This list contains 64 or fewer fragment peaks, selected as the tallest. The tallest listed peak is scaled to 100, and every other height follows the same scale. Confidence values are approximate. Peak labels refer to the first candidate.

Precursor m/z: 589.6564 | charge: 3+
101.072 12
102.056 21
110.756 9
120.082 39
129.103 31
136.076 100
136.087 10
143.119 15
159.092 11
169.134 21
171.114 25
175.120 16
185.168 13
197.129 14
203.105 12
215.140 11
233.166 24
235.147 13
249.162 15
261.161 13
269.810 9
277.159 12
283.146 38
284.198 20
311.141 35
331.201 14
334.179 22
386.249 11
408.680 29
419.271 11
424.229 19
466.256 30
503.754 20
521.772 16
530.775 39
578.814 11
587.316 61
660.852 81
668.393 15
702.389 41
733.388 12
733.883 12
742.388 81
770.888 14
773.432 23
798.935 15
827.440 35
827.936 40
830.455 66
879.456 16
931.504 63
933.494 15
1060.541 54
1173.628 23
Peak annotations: none made
Interpretation: none found
Neutral mass: 1765.947 Da

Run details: This sample is of Desulfofundulus sp. TPOSR origin. The peptides come from proteins digested with trypsin. For these measurements the instrument was Orbitrap Exploris 480 and fragmentation was done by HCD.